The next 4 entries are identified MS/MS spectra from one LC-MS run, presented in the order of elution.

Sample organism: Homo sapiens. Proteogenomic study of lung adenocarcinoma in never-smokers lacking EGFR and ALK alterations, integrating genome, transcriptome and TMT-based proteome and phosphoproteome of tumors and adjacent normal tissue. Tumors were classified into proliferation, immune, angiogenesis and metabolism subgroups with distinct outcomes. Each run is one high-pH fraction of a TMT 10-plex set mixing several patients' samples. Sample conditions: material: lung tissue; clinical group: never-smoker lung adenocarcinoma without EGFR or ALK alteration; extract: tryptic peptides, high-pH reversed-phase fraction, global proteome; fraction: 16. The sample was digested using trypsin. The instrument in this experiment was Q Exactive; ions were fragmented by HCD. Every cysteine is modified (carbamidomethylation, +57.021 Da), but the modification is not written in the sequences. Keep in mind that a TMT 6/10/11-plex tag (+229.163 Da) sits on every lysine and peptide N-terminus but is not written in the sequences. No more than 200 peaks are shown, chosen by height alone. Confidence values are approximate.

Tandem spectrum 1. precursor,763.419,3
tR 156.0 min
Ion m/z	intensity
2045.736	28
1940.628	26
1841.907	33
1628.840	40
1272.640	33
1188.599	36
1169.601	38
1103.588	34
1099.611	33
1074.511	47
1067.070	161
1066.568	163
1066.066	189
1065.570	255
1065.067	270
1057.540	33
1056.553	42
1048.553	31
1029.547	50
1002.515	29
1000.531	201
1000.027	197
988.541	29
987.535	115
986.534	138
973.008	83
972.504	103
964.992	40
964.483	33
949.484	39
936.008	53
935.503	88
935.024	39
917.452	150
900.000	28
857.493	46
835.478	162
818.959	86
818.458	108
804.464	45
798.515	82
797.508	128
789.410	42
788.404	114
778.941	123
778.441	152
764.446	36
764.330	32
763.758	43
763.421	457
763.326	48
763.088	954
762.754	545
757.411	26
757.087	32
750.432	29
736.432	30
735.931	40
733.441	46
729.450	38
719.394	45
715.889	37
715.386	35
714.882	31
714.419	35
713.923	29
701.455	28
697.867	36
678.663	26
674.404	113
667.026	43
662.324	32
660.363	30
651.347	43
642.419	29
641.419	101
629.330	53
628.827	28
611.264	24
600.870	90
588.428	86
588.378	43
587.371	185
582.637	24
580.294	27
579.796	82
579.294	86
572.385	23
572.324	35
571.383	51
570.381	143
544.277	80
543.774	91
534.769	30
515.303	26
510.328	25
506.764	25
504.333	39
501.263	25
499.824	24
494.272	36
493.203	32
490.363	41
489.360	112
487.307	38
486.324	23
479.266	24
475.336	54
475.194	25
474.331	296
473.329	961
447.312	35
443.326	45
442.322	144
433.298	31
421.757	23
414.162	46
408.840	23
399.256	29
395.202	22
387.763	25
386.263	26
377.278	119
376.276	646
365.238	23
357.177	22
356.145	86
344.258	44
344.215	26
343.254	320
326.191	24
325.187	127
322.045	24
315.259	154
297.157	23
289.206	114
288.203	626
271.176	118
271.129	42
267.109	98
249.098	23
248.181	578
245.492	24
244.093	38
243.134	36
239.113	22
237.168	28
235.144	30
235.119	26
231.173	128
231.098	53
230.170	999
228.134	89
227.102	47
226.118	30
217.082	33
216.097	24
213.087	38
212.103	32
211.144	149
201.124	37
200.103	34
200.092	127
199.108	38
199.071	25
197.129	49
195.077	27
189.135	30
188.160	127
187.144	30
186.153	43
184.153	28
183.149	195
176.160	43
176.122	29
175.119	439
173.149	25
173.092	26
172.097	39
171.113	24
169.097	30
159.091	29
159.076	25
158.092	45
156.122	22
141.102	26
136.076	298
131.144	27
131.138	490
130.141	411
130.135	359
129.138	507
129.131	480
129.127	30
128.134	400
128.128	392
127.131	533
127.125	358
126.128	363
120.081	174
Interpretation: LVQASEELLREHYAELR isolated at M+3 (good, 90%)
Calculated monoisotopic mass: 2284.2378 Da
Explained intensity: 41%
Bonds covered: 12 of 16
Organism: Homo sapiens
Ions assigned: 126.128 reporter ion, 127.125 reporter ion, 127.131 reporter ion, 128.128 reporter ion, 128.134 reporter ion, 129.127 reporter ion, 129.131 reporter ion, 129.138 reporter ion, 130.135 reporter ion, 130.141 reporter ion, 131.138 reporter ion, 131.144 reporter ion, 136.076 imm(Y), 158.092 y1-NH3, 175.119 y1, 176.122 y1 isotope, 230.170 intact tag, 231.173 intact tag isotope, 271.176 y2-NH3, 288.203 y2, 289.206 y2 isotope, 315.259 a1, 343.254 b1, 344.258 b1 isotope, 442.322 b2, 443.326 b2 isotope, 570.381 b3, 571.383 b3 isotope, 572.385 b3 2nd isotope, 641.419 b4, 642.419 b4 isotope, 651.347 y5, 714.882 y11^2+, 715.386 y11^2+ isotope, 715.889 y11^2+ 2nd isotope, 788.404 y6, 789.410 y6 isotope, 857.493 b6, 917.452 y7, 986.534 b7, 987.535 b7 isotope, 988.541 b7 2nd isotope, 1099.611 b8, 1169.601 y9-NH3

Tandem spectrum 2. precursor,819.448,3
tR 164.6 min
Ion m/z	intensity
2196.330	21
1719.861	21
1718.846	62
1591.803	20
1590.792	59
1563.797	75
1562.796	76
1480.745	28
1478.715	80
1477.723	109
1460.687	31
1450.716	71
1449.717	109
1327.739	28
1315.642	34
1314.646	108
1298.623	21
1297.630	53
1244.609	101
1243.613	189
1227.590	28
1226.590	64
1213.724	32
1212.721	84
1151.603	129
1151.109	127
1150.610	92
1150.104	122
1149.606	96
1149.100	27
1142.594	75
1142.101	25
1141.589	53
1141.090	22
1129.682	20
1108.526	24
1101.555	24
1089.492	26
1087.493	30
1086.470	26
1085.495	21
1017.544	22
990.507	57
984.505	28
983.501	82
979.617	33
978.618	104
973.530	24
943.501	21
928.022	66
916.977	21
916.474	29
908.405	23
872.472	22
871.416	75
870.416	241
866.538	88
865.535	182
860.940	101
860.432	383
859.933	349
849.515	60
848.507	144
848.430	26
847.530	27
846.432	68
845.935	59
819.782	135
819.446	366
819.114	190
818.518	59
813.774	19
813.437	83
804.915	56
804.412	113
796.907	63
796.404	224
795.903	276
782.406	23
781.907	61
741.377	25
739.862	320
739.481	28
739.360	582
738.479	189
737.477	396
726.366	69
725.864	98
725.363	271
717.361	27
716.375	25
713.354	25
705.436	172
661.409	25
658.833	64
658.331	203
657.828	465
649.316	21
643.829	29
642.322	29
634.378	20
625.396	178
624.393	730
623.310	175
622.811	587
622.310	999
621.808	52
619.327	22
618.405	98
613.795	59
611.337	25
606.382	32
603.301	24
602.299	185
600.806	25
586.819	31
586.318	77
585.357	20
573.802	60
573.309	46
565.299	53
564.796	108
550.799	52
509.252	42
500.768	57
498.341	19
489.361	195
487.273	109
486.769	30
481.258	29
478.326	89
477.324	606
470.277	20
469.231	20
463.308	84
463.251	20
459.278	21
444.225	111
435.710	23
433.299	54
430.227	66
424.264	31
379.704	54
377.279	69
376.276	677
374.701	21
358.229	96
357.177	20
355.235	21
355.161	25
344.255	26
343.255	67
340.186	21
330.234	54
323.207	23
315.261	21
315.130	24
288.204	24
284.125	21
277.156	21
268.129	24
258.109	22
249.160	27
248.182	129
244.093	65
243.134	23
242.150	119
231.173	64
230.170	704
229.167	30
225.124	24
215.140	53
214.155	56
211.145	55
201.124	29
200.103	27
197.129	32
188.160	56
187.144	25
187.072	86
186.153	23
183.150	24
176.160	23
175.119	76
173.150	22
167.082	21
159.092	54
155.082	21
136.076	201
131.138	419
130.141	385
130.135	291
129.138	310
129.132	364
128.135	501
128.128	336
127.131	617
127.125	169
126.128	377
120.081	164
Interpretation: QEDREIQDAYLQLFTK isolated at M+1 (firm, 99%)
Calculated monoisotopic mass: 2454.3160 Da
Explained intensity: 80%
Bonds covered: 15 of 15
Organism: Homo sapiens
Ions assigned: 120.081 imm(F), 126.128 reporter ion, 127.125 reporter ion, 127.131 reporter ion, 128.128 reporter ion, 128.135 reporter ion, 129.132 reporter ion, 129.138 reporter ion, 130.135 reporter ion, 130.141 reporter ion, 131.138 reporter ion, 136.076 imm(Y), 187.072 DA internal, 214.155 IQ-CO internal, 215.140 EI-CO internal, 225.124 EI-H2O internal, 230.170 intact tag, 231.173 intact tag isotope, 242.150 IQ internal, 243.134 EI internal, 244.093 QD internal, 249.160 YL-CO internal, 277.156 YL internal, 315.130 QDA internal, 330.234 a1, 355.235 LQL internal, 357.177 IQD internal, 358.229 b1, 376.276 y1, 377.279 y1 isotope, 379.704 b4^2+, 424.264 y5-H2O^2+, 435.710 b5-NH3^2+, 444.225 b5^2+, 459.278 a2, 477.324 y2, 478.326 y2 isotope, 487.273 b2, 500.768 b6^2+, 564.796 b7^2+, 565.299 b7^2+ isotope, 602.299 b3, 603.301 b3 isotope, 606.382 y3-H2O, 613.795 b8-NH3^2+, 622.310 b8^2+, 622.811 b8^2+ isotope, 623.310 b8^2+ 2nd isotope, 624.393 y3, 625.396 y3 isotope, 649.316 b9-NH3^2+, 657.828 b9^2+, 658.331 b9^2+ isotope, 658.833 b9^2+ 2nd isotope, 737.477 y4, 738.479 y4 isotope, 739.360 b10^2+, 739.481 y4 2nd isotope, 739.862 b10^2+ isotope, 741.377 b4-NH3, 795.903 b11^2+, 796.404 b11^2+ isotope, 796.907 b11^2+ 2nd isotope, 813.437 p-NH3^3+, 813.774 p-NH3^3+ isotope, 819.114 p^3+, 819.446 p^3+ isotope, 819.782 p^3+ 2nd isotope, 847.530 y5-H2O, 848.507 y5-NH3, 849.515 y5-NH3 isotope, 859.933 b12^2+, 860.432 b12^2+ isotope, 860.940 b12^2+ 2nd isotope, 865.535 y5, 866.538 y5 isotope, 870.416 b5-NH3, 871.416 b5-NH3 isotope, 916.474 b13^2+, 916.977 b13^2+ isotope, 978.618 y6, 979.617 y6 isotope, 983.501 b6-NH3, 984.505 b6-NH3 isotope, 1212.721 y8, 1213.724 y8 isotope, 1226.590 b8-NH3, 1227.590 b8-NH3 isotope, 1243.613 b8, 1244.609 b8 isotope, 1297.630 b9-NH3, 1298.623 b9-NH3 isotope, 1314.646 b9, 1315.642 b9 isotope, 1327.739 y9, 1449.717 a10, 1450.716 a10 isotope, 1460.687 b10-NH3, 1477.723 b10, 1478.715 b10 isotope, 1562.796 a11, 1563.797 a11 isotope, 1590.792 b11, 1591.803 b11 isotope, 1718.846 b12, 1719.861 b12 isotope

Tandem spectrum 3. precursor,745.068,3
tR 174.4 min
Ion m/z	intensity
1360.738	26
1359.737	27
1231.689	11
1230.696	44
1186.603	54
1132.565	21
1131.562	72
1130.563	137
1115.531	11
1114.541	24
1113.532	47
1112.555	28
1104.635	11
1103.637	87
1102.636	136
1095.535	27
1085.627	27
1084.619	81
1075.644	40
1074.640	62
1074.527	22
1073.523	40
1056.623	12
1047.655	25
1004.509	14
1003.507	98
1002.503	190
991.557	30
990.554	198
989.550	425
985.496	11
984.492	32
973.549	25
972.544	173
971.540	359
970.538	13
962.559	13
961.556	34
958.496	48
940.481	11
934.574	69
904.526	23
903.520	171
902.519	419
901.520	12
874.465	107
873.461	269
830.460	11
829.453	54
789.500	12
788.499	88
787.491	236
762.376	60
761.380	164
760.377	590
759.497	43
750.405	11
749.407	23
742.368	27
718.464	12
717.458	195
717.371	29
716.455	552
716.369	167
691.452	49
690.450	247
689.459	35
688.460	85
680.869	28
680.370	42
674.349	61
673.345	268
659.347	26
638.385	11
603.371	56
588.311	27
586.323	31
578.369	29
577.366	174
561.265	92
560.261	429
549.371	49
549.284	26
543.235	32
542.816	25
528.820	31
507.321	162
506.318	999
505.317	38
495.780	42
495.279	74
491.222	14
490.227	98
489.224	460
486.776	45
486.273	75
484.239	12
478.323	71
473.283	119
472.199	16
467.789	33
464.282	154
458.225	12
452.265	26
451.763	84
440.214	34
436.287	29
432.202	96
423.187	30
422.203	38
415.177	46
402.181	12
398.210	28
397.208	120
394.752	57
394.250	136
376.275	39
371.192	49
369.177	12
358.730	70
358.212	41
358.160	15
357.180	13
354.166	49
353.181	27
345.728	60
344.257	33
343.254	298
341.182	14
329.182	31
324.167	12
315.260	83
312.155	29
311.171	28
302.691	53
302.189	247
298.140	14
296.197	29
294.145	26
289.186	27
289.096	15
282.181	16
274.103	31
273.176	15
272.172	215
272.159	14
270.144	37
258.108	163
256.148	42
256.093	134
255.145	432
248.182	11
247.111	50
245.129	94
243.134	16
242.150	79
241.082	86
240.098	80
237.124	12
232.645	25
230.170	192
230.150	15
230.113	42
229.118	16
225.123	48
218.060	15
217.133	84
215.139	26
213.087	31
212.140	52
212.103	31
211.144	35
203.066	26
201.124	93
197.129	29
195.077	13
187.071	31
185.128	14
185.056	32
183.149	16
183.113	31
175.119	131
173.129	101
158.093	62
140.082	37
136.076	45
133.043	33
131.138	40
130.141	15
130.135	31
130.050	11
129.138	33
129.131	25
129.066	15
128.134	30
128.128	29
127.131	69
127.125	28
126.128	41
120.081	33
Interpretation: LYPLADSLQELSLAGCPR isolated at M+1 (firm, 99%)
Calculated monoisotopic mass: 2231.1823 Da
Explained intensity: 75%
Bonds covered: 17 of 17
Organism: Homo sapiens
Ions assigned: 126.128 reporter ion, 127.125 reporter ion, 127.131 reporter ion, 128.128 reporter ion, 128.134 reporter ion, 129.066 AG internal, 129.131 reporter ion, 129.138 reporter ion, 130.135 reporter ion, 130.141 reporter ion, 131.138 reporter ion, 133.043 imm(C(cam)), 136.076 imm(Y), 158.093 y1-NH3, 173.129 SL-CO internal, 175.119 y1, 183.113 SL-H2O internal, 183.149 PL-CO internal, 185.056 DS-H2O internal, 185.128 LA internal, 187.071 AD internal, 201.124 SL internal, 203.066 DS internal, 211.144 PL internal, 215.139 EL-CO internal, 218.060 GC internal, 225.123 EL-H2O internal, 230.113 QE-CO internal, 230.170 intact tag, 240.098 QE-H2O internal, 242.150 LQ internal, 243.134 EL internal, 255.145 y2-NH3, 256.093 ADS-H2O internal, 256.148 y2-NH3 isotope, 258.108 QE internal, 272.159 SLA internal, 272.172 y2, 273.176 y2 isotope, 274.103 ADS internal, 282.181 PLA internal, 289.096 AGC internal, 311.171 SLQ-H2O internal, 315.260 a1, 329.182 SLQ internal, 343.254 b1, 344.257 b1 isotope, 353.181 LQE-H2O internal, 371.192 LQE internal, 397.208 PLAD internal, 398.210 PLAD internal isotope, 402.181 LAGC internal, 415.177 y3-NH3, 432.202 y3, 458.225 SLQE internal, 472.199 y4-NH3, 478.323 a2, 484.239 PLADS internal, 489.224 y4, 490.227 y4 isotope, 506.318 b2, 507.321 b2 isotope, 543.235 y5-NH3, 560.261 y5, 561.265 y5 isotope, 603.371 b3, 673.345 y6, 674.349 y6 isotope, 688.460 a4, 689.459 a4 isotope, 716.455 b4, 717.458 b4 isotope, 718.464 b4 2nd isotope, 742.368 y7-H2O, 759.497 a5, 760.377 y7, 761.380 y7 isotope, 787.491 b5, 788.499 b5 isotope, 789.500 b5 2nd isotope, 873.461 y8, 874.465 y8 isotope, 902.519 b6, 903.520 b6 isotope, 904.526 b6 2nd isotope, 961.556 a7, 962.559 a7 isotope, 971.540 b7-H2O, 972.544 b7-H2O isotope, 973.549 b7-H2O 2nd isotope, 984.492 y9-H2O, 985.496 y9-H2O isotope, 989.550 b7, 990.554 b7 isotope, 991.557 b7 2nd isotope, 1002.503 y9, 1003.507 y9 isotope, 1004.509 y9 2nd isotope, 1074.640 a8, 1075.644 a8 isotope, 1084.619 b8-H2O, 1085.627 b8-H2O isotope, 1102.636 b8, 1103.637 b8 isotope, 1104.635 b8 2nd isotope, 1112.555 y10-H2O, 1113.532 y10-NH3, 1114.541 y10-NH3 isotope, 1130.563 y10, 1131.562 y10 isotope, 1132.565 y10 2nd isotope, 1230.696 b9, 1231.689 b9 isotope, 1359.737 b10, 1360.738 b10 isotope

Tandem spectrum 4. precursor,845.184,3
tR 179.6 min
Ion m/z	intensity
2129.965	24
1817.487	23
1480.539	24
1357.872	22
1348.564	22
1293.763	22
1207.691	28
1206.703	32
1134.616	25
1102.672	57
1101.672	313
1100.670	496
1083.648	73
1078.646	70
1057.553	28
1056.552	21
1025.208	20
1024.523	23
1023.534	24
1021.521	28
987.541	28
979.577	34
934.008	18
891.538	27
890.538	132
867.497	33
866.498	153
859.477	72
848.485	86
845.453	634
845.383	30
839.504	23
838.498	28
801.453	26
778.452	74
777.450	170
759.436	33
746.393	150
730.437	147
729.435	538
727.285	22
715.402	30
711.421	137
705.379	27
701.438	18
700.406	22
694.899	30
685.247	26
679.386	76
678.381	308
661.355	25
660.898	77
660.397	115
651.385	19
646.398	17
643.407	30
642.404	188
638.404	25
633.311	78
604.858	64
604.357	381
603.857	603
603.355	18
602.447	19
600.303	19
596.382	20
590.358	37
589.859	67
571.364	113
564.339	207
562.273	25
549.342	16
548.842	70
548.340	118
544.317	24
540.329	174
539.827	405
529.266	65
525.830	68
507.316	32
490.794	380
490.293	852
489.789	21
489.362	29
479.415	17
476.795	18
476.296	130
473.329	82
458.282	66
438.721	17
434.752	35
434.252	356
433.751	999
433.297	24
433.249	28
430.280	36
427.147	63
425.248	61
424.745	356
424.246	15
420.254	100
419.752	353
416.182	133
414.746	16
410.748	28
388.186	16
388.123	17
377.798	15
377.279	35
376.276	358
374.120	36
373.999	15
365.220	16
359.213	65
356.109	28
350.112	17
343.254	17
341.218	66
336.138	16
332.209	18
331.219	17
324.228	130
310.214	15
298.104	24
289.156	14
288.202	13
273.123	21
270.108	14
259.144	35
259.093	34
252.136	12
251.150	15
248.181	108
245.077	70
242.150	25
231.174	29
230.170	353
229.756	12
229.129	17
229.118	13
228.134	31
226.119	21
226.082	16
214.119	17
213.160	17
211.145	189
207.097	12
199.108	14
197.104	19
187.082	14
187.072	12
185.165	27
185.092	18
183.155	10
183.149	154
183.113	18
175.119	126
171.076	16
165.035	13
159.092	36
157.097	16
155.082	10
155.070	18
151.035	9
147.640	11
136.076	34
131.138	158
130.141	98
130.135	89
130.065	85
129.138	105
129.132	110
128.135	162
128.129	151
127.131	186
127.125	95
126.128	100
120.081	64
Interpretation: EVLASHLVQLIPILVNGMK isolated at M+1 (firm, 99%)
Calculated monoisotopic mass: 2531.5279 Da
Explained intensity: 72%
Bonds covered: 17 of 18
Organism: Homo sapiens
Ions assigned: 126.128 reporter ion, 127.125 reporter ion, 127.131 reporter ion, 128.129 reporter ion, 128.135 reporter ion, 129.132 reporter ion, 129.138 reporter ion, 130.135 reporter ion, 130.141 reporter ion, 131.138 reporter ion, 183.149 IP-CO internal, 185.165 VL-CO internal, 211.145 IP internal, 213.160 VL internal, 214.119 VN internal, 228.134 VQ internal, 230.170 intact tag, 231.174 intact tag isotope, 242.150 QL internal, 251.150 HL internal, 324.228 LIP internal, 331.219 a1, 341.218 LVQ internal, 359.213 b1, 376.276 y1, 377.279 y1 isotope, 424.745 b6-H2O^2+, 425.248 b6-H2O^2+ isotope, 433.751 b6^2+, 434.252 b6^2+ isotope, 434.752 b6^2+ 2nd isotope, 458.282 b2, 490.293 b7^2+, 490.794 b7^2+ isotope, 507.316 y2, 539.827 b8^2+, 540.329 b8^2+ isotope, 564.339 y3, 571.364 b3, 603.857 b9^2+, 604.357 b9^2+ isotope, 604.858 b9^2+ 2nd isotope, 642.404 b4, 643.407 b4 isotope, 660.397 b10^2+, 660.898 b10^2+ isotope, 661.355 y4-NH3, 678.381 y4, 679.386 y4 isotope, 701.438 a5, 711.421 b5-H2O, 729.435 b5, 730.437 b5 isotope, 777.450 y5, 778.452 y5 isotope, 838.498 a6, 839.504 a6 isotope, 848.485 b6-H2O, 866.498 b6, 867.497 b6 isotope, 890.538 y6, 891.538 y6 isotope, 979.577 b7, 1078.646 b8, 1083.648 y8-NH3, 1100.670 y8, 1101.672 y8 isotope, 1102.672 y8 2nd isotope, 1206.703 b9